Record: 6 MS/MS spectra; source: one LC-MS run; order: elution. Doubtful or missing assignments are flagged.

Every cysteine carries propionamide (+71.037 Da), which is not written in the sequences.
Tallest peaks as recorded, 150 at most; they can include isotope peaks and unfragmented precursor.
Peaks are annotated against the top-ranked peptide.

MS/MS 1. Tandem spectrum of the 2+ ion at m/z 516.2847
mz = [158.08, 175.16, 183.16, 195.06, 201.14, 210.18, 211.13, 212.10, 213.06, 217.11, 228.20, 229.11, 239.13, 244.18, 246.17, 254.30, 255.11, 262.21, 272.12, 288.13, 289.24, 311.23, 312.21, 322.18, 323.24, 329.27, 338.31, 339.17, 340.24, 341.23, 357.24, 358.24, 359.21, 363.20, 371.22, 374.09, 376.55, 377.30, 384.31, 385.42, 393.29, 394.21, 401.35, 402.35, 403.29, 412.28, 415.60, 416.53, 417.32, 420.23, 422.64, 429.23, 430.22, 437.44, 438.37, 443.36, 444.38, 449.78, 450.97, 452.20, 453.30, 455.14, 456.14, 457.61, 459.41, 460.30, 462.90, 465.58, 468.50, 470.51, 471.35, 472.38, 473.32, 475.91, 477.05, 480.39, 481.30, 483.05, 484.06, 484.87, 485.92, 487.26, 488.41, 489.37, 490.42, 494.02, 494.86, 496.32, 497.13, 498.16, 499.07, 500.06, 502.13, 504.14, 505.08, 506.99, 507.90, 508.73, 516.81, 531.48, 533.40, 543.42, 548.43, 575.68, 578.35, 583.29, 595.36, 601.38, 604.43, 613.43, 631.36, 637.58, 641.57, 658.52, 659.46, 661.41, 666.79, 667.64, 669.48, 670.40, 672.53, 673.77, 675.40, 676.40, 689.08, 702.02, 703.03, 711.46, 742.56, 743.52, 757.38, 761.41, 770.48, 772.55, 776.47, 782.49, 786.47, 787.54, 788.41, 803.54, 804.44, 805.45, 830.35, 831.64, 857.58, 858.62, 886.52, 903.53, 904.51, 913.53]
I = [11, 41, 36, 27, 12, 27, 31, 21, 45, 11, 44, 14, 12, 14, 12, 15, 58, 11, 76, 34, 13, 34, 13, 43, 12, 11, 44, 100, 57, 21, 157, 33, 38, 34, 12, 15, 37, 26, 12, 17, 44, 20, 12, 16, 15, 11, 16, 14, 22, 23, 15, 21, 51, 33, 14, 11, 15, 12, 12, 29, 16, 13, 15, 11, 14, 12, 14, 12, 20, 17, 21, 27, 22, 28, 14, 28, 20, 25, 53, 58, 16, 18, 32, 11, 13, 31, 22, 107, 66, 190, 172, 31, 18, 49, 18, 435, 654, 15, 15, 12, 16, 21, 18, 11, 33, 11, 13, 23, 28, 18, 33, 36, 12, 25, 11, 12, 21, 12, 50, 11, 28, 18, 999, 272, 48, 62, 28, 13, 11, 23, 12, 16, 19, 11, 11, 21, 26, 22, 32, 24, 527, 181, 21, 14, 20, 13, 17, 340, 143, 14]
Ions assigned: 175.16: y1; 210.18: b2-H2O; 211.13: b2-NH3; 228.20: b2; 322.18: y2; 339.17: b3-H2O; 357.24: b3; 358.24: b3 13C; 393.29: y3; 506.99: p-H2O^2+; 578.35: y5; 675.40: y6; 676.40: y6 13C; 786.47: y7-H2O; 804.44: y7; 805.45: y7 13C; 903.53: y8; 904.51: y8 13C
Peptide: KVEPGQAFR
Probability: 0.95
Runners-up: -
Formula: C46H74N14O13; Error: -1.1 ppm; Backbone bonds with an ion: 7 of 8; Measured neutral mass: 1030.555 Da

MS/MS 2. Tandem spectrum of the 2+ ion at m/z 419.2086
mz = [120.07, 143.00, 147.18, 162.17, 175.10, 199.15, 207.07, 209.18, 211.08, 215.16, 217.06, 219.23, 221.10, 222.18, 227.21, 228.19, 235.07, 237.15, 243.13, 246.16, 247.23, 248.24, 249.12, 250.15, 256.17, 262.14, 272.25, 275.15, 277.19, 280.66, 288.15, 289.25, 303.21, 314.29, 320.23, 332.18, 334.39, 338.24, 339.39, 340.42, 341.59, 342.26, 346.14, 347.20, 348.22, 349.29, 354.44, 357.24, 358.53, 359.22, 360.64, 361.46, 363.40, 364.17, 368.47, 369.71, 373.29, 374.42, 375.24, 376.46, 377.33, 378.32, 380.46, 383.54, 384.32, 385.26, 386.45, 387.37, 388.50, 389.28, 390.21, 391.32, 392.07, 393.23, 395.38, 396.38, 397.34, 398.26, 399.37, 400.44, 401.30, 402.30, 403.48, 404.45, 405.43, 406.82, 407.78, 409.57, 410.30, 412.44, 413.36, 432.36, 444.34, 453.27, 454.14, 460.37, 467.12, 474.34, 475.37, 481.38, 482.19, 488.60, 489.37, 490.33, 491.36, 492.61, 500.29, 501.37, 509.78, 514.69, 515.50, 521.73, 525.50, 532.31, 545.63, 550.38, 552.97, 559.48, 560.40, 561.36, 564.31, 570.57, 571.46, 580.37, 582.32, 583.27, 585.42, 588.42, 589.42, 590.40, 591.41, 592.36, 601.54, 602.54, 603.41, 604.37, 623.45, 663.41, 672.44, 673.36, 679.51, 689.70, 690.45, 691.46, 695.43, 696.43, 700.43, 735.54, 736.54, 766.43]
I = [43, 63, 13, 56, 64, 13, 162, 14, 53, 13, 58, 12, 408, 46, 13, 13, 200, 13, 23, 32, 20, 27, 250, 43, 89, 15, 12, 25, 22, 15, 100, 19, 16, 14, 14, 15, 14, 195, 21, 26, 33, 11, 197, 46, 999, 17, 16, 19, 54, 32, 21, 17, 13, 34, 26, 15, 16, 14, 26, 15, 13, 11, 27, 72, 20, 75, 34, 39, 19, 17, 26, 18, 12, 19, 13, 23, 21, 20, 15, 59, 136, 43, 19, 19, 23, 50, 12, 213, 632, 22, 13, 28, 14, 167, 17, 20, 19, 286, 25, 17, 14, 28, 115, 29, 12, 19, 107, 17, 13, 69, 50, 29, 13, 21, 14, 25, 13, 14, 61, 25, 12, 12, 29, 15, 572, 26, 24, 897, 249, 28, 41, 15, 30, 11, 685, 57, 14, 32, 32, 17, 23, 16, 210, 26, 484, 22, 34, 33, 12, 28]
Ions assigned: 175.10: y1; 256.17: b3; 338.24: y2; 348.22: y5^2+; 385.26: b4; 410.30: p-H2O^2+; 453.27: y3; 454.14: y3 13C; 500.29: b5; 501.37: b5 13C; 582.32: y4; 583.27: y4 13C; 663.41: b6; 695.43: y5; 696.43: y5 13C; 766.43: y6
Peptide: AAIEDYR
Probability: 0.90
Runners-up: -
Formula: C36H56N10O13; Error: -0.2 ppm; Backbone bonds with an ion: 6 of 6; Measured neutral mass: 836.403 Da

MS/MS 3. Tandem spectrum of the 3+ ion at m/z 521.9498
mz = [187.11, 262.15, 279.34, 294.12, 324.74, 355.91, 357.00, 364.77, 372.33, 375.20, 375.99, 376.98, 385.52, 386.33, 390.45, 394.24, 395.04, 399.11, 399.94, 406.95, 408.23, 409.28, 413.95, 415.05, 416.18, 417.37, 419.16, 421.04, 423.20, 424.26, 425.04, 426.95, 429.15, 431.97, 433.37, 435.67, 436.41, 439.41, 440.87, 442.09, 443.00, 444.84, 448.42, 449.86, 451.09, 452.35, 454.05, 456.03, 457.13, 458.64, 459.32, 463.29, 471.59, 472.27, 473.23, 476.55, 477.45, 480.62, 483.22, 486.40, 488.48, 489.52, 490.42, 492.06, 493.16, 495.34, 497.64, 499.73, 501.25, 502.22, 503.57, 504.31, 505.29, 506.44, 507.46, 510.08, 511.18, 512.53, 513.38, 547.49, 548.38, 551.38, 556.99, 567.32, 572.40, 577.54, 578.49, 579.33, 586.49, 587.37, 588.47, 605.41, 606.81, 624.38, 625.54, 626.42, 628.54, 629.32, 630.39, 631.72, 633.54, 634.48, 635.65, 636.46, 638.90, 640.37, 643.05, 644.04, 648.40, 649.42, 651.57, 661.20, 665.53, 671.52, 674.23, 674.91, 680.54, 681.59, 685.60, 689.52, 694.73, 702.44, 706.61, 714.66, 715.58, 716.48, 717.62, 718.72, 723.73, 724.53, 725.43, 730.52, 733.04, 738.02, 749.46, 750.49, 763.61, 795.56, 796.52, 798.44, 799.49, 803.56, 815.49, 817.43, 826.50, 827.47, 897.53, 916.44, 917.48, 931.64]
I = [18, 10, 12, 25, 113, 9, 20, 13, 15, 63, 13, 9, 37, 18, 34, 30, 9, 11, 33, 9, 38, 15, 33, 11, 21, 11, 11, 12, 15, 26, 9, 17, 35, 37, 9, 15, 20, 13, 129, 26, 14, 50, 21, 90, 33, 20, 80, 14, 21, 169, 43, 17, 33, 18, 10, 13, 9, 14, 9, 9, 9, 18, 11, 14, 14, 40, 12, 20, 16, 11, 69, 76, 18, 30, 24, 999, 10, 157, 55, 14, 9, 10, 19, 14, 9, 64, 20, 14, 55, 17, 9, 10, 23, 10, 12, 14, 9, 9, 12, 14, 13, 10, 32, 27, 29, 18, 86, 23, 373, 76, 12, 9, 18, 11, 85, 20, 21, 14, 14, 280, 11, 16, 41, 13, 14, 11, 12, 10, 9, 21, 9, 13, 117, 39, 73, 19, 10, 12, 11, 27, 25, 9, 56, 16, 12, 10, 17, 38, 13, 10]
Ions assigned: 294.12: y2; 324.74: y6^2+; 375.20: y7^2+; 431.97: y8^2+; 449.86: b9-H2O^2+; 452.35: y4; 454.05: y13-H2O^3+; 458.64: b9^2+; 638.90: y12^2+; 648.40: y6; 649.42: y6 13C; 689.52: y13^2+; 733.04: y14^2+; 749.46: y7; 750.49: y7 13C; 815.49: b8; 916.44: b9; 917.48: b9 13C
Peptide: VSTGKDNITPVGTFK
Probability: 0.95
Runners-up: -
Formula: C69H114N18O23; Error: -1.8 ppm; Backbone bonds with an ion: 8 of 14; Measured neutral mass: 1562.828 Da

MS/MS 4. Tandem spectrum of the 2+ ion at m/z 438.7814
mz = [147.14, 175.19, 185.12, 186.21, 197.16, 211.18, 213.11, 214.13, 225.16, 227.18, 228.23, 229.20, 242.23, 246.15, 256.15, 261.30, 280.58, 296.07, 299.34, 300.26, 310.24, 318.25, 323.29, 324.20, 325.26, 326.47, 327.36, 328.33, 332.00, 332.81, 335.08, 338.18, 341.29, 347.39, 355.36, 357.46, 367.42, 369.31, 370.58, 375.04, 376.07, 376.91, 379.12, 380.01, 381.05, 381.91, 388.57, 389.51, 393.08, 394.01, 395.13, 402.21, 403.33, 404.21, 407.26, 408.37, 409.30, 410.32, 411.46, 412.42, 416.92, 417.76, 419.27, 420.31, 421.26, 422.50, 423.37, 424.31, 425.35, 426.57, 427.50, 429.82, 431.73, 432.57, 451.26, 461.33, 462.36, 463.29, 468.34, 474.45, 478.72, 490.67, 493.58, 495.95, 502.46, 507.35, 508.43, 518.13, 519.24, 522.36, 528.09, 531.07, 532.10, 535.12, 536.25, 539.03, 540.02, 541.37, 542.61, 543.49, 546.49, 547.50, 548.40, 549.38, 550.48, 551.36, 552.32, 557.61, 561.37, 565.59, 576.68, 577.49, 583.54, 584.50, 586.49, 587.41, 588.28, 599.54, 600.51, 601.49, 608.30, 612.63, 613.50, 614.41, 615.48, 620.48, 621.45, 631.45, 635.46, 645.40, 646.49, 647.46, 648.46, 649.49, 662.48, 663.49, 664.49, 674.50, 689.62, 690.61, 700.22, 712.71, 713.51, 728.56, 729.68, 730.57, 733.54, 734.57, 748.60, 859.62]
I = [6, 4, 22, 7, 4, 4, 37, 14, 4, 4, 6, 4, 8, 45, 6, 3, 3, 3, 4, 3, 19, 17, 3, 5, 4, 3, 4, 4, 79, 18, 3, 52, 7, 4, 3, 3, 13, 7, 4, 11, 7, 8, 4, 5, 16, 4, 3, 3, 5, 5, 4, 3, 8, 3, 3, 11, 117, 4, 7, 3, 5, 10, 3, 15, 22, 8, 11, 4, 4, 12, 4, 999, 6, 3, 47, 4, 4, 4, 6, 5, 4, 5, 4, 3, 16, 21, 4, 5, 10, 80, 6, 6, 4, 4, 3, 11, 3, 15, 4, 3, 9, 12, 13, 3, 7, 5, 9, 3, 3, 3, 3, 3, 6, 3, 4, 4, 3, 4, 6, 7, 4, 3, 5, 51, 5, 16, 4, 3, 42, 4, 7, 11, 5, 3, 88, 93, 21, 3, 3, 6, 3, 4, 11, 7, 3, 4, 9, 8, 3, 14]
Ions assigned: 246.15: y2; 338.18: b3-NH3; 409.30: y3; 410.32: y3 13C; 429.82: p-H2O^2+; 451.26: b4-NH3; 522.36: y4; 614.41: b5-NH3; 615.48: b5-NH3 13C; 635.46: y5
Peptide: QLILYVK
Probability: 0.95
Runners-up: -
Formula: C43H73N9O10; Error: +0.2 ppm; Backbone bonds with an ion: 4 of 6; Measured neutral mass: 875.548 Da

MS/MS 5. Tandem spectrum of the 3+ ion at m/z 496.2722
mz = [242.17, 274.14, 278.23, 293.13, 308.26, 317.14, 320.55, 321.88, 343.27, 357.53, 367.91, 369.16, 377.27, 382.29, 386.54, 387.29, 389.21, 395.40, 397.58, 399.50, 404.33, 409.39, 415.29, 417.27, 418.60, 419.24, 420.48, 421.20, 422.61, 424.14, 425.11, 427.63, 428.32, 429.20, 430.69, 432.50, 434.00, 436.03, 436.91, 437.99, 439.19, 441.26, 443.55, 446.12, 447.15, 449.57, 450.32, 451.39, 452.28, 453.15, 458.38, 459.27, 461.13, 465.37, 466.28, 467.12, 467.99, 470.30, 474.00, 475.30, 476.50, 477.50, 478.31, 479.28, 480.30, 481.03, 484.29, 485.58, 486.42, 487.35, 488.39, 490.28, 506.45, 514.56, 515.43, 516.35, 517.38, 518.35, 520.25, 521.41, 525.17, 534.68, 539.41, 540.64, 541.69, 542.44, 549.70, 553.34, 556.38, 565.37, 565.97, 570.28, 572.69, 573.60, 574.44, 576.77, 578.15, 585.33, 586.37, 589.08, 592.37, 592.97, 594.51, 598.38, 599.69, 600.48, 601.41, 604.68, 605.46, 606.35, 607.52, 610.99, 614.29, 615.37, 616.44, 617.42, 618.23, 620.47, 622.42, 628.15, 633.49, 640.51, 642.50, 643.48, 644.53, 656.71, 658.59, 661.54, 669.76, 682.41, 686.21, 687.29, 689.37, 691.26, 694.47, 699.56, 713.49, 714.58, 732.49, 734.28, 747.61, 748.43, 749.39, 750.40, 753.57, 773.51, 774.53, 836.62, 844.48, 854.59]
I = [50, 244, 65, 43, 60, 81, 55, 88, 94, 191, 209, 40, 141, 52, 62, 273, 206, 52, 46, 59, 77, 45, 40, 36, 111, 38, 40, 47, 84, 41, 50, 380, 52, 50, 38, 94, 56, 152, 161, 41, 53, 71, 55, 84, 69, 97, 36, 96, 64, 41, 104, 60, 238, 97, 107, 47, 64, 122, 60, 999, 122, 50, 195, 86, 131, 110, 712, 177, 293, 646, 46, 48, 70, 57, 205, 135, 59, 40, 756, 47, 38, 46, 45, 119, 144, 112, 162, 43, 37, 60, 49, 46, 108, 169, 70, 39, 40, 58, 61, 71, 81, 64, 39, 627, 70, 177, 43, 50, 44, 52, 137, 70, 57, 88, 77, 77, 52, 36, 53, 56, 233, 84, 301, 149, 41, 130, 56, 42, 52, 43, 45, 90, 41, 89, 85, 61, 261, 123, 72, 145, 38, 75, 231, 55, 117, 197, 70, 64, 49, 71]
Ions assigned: 274.14: y2; 367.91: y6^2+; 377.27: b7^2+; 389.21: y3; 427.63: b8^2+; 475.30: b9-H2O^2+; 484.29: b9^2+; 520.25: y4; 521.41: y4 13C; 549.70: b10^2+; 553.34: b5; 598.38: b11-H2O^2+; 607.52: b11^2+ or y11-H2O^2+; 615.37: y5-H2O; 633.49: y5; 694.47: y12^2+; 734.28: y6; 753.57: b7
Peptide: VRPEASLTLMDVR
Probability: 0.98
Runners-up: -
Formula: C63H111N19O20S; Error: -1.7 ppm; Backbone bonds with an ion: 7 of 12; Measured neutral mass: 1485.795 Da

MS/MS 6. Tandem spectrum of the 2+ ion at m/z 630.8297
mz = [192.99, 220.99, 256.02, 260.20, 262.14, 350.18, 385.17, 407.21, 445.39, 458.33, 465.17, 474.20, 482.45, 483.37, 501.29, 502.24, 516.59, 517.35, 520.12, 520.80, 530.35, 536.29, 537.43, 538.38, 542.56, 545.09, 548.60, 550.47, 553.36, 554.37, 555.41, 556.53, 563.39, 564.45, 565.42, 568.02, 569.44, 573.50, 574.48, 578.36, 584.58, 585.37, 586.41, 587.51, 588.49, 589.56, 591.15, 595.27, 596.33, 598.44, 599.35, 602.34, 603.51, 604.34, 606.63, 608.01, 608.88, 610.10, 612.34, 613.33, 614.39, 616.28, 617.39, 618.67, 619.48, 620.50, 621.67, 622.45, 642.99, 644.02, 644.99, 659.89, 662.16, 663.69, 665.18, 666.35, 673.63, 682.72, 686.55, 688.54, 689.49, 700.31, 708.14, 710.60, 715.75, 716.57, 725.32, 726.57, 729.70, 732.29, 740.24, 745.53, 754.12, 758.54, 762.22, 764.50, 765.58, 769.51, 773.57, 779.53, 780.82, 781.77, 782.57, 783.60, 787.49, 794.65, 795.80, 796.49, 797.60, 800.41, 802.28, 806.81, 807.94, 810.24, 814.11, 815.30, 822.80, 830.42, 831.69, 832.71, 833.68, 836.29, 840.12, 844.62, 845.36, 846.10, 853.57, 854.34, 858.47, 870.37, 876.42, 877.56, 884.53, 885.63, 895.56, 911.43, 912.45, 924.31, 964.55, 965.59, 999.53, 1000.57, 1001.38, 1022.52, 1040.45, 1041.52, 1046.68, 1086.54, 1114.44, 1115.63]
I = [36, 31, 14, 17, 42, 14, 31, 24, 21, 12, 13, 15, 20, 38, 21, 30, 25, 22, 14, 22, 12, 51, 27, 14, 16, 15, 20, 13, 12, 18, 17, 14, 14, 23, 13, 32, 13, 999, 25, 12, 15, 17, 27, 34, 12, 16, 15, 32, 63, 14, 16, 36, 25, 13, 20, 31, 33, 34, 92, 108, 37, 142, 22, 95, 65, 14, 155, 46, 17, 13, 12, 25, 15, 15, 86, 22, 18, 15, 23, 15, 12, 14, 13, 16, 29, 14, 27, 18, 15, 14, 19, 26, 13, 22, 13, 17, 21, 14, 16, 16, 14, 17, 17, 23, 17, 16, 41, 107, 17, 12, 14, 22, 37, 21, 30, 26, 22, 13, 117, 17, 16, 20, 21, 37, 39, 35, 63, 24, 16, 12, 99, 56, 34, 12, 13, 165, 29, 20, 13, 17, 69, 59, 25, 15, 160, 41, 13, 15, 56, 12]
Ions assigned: no ion series assigned
Peptide: none found
Measured neutral mass: 1259.645 Da

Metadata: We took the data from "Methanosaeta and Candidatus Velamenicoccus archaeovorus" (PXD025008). Sample details: run type: fraction series; organism: Methanosaeta and Candidatus Velamenicoccus archaeovorus (enrichment culture); material: cells; medium: methanogenic medium with limonene as carbon source; extract: 10 000 S pellet (10kS cells); fraction: gel slice 10. Digestion protease: trypsin. Mass spectrometer LTQ Orbitrap Velos, fragmentation CID. Low-resolution MS/MS; allow 0.5 m/z on fragment masses.